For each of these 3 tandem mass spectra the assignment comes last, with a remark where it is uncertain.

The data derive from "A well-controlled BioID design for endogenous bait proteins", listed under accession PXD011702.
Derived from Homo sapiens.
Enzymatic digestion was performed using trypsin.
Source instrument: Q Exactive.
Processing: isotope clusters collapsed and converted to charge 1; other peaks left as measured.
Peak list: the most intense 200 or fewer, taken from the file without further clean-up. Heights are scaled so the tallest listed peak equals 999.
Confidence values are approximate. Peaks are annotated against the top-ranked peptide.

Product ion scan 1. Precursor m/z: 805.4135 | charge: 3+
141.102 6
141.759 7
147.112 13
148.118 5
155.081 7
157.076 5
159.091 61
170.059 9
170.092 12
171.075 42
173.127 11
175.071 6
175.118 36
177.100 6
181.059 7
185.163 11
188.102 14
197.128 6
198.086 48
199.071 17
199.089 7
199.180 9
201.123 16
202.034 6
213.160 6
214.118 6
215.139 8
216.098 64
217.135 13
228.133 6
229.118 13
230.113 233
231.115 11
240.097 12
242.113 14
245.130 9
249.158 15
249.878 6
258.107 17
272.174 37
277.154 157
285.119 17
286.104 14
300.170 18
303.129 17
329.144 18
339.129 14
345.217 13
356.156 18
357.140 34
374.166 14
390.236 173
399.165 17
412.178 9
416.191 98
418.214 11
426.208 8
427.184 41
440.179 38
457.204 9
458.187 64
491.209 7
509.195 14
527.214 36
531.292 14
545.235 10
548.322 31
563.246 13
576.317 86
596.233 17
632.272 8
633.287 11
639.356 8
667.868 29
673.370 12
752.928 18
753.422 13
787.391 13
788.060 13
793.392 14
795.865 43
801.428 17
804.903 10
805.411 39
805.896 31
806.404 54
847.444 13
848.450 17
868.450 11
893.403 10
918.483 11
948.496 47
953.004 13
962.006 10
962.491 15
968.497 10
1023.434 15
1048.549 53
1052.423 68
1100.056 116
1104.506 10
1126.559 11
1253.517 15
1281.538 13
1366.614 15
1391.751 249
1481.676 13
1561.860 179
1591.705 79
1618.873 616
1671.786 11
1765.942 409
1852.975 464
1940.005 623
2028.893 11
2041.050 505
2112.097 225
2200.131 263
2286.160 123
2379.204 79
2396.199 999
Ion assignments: 175.118: y1 +R, 639.356: y12²⁺, 667.868: y13²⁺ +G, 1391.751: y14 +G, 752.928: y15²⁺ +L, 1561.860: y16 +G, 1618.873: y17 +G, 1765.942: y18 +F, 1852.975: y19 +S, 1940.005: y20 +S, 2041.050: y21 +T, 2112.097: y22 +A, 1100.056: y23²⁺ +S, 2286.160: y24 +S, 216.098: b2 +QS, 303.129: b3 +S, 374.166: b4 +A, 801.428: y17-NH3²⁺, 918.483: y19-NH3²⁺, 962.006: y20-NH3²⁺, 198.086: b2-H2O, 199.071: b2-NH3, 285.119: b3-H2O, 286.104: b3-NH3, 356.156: b4-H2O, 357.140: b4-NH3, 457.204: b5-H2O, 458.187: b5-NH3, 188.102: a2, 805.411: p³⁺, 155.081: int(GP), 175.071: int(SS), 228.133: int(GGL), 199.089: b2-H2O 13C
Putative IDs:
#1 QSSATSSFGGLGGGSVR[+28.0313]FGPGVAFR, 75%

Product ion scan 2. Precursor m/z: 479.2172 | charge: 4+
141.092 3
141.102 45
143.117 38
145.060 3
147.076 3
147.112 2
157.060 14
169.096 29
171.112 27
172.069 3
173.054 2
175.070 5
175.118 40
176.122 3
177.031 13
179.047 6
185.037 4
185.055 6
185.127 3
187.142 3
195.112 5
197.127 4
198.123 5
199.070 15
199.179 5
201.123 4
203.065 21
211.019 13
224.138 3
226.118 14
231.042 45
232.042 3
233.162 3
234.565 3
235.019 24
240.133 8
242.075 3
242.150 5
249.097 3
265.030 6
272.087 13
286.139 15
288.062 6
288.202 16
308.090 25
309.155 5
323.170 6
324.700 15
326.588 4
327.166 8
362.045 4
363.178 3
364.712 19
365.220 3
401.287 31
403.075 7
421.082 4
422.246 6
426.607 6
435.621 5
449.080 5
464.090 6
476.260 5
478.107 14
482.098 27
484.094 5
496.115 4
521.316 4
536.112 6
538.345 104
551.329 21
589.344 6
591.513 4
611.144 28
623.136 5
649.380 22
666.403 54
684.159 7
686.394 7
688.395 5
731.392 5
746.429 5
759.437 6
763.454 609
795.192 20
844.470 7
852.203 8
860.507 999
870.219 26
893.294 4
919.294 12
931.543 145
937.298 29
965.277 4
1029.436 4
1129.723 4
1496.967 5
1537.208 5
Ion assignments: 175.118: y1 +R, 288.202: y2 +I, 401.287: y3 +L, 538.345: y4 +H, 666.403: y5 +Q, 763.454: y6 +P, 860.507: y7 +P, 931.543: y8 +A, 551.329: y10²⁺ +GL, 496.115: b2 +C[+305.0682]S, 611.144: b3 +D, 870.219: b6 +SDG, 521.316: y4-NH3, 649.380: y5-NH3, 746.429: y6-NH3, 422.246: y7-NH3²⁺, 795.192: b5-H2O, 852.203: b6-H2O, 141.102: int(AP-CO), 143.117: int(GL-CO), 145.060: int(DG-CO), 169.096: int(AP), 171.112: int(GL), 173.054: int(DG), 175.070: int(SD-CO), 185.055: int(SD-H2O), 185.127: int(LA), 195.112: int(PP), 198.123: int(PQ-CO), 203.065: int(SD), 226.118: int(PQ), 242.150: int(GLA), 286.139: int(DGL), 323.170: int(PPQ), 363.178: int(PQH), 476.260: int(PQHL), 589.344: int(PQHLI), 686.394: int(PPQHLI), 176.122: y1 13C
Putative IDs:
#1 C[+305.0682]SDSDGLAPPQHLIR, 85%
Chemical formula: C77H124N24O29S2; Precursor mass error: -0.5 ppm; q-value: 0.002; Order taken from the database: C1-S2, S4-D5

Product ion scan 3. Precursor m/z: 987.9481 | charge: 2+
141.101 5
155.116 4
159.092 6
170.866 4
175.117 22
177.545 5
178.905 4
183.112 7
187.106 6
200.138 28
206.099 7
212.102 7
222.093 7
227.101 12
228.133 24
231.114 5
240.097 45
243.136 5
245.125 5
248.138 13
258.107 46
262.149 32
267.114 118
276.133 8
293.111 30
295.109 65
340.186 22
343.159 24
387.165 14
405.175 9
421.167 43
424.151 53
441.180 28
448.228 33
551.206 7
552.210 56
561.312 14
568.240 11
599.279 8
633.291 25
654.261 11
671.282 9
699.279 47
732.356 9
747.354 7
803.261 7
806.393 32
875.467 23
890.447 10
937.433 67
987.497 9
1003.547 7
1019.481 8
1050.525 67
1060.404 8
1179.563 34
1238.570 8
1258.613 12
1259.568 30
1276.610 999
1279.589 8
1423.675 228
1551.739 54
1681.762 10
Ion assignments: 175.117: y1 +R, 262.149: y2 +S, 448.228: y3 +W, 561.312: y4 +L, 806.393: y6 +NM, 937.433: y7 +M, 1050.525: y8 +L, 1179.563: y9 +E, 1276.610: y10 +P, 1423.675: y11 +F, 1551.739: y12 +Q, 295.109: b2 +MY, 424.151: b3 +E, 552.210: b4 +Q, 699.279: b5 +F, 245.125: y2-NH3, 267.114: a2, 671.282: a5, 227.101: int(PE), 240.097: int(EQ-H2O), 248.138: int(QF-CO), 258.107: int(EQ), 276.133: int(QF), 293.111: int(YE), 340.186: int(PEL), 387.165: int(EQF-H2O), 405.175: int(EQF), 421.167: int(YEQ), 568.240: int(YEQF), 159.092: Imm-W
Putative IDs:
#1 MYEQFPELMNMLWSR, 99%
Chemical formula: C89H131N21O24S3; Precursor mass error: -1.1 ppm; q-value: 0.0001; Peptide ends: one end was not made by the enzyme; Order taken from the database: M1-Y2, N10-M11